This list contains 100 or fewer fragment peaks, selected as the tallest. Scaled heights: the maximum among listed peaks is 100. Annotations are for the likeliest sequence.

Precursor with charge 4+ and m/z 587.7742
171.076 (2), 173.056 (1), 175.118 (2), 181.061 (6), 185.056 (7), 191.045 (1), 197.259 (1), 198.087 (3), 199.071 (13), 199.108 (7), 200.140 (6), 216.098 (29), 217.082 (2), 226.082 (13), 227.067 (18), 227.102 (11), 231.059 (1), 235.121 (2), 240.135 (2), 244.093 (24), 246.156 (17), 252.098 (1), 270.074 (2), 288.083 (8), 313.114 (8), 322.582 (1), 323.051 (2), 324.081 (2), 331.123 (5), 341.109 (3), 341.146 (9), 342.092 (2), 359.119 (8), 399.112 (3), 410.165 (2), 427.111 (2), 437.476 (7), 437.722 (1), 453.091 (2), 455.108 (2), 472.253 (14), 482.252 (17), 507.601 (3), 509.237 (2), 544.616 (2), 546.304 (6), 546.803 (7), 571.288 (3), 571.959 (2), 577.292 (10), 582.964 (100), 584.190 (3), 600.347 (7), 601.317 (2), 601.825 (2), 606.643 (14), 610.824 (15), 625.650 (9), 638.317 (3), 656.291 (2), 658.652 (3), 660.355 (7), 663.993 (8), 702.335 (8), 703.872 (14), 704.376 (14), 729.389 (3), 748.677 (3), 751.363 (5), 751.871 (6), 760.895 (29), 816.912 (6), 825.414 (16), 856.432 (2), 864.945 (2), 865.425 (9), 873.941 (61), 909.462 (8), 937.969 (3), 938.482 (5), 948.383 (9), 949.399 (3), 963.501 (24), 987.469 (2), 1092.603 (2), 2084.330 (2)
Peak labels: 175.118 = y1 +R, 246.156 = y2 +A, 472.253 = y4 +PE, 600.347 = y5 +K, 729.389 = y6 +E, 963.501 = y8 +PH, 482.252 = y8²⁺, 546.304 = y9²⁺ +K, 610.824 = y10²⁺ +E, 660.355 = y11²⁺ +V, 703.872 = y12²⁺ +S, 760.895 = y13²⁺ +N, 507.601 = y13³⁺, 825.414 = y14²⁺ +E, 873.941 = y15²⁺ +P, 582.964 = y15³⁺, 909.462 = y16²⁺ +A, 606.643 = y16³⁺, 937.969 = y17²⁺ +G, 625.650 = y17³⁺, 663.993 = y18³⁺ +N(deam), 702.335 = y19³⁺ +D, 244.093 = b2 +NE, 359.119 = b3 +D, 864.945 = y15-H2O²⁺, 865.425 = y15-NH3²⁺, 226.082 = b2-H2O, 227.067 = b2-NH3, 341.109 = b3-H2O, 342.092 = b3-NH3, 584.190 = b6-H2O, 216.098 = a2, 331.123 = a3, 173.056 = internal N(deam)G, 199.108 = internal PE-CO, 227.102 = internal PE, 235.121 = internal PH, 288.083 = internal DN(deam)G, 341.146 = internal PEN, 656.291 = internal PENSVE, 546.803 = y9²⁺ 13C, 704.376 = y12²⁺ 13C
Possible sequences:
* NEDN(deam)GAPENSVEKPHEKPEAR | 99%
Modifications: deamidation on N4 | Molecular formula: C96H150N30O39 | Error: +0.0 ppm | Protein match: La-related protein 4 (LARP4, Q71RC2) | Taxon: Homo sapiens

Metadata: The sample analysed here came from Homo sapiens. The sample: run type: fraction series; strain: MHCC97H; material: cells; health: hepatocellular carcinoma; method: Q Exactive, data-dependent LC-MS/MS; fraction: fraction 13. Fragmented by HCD.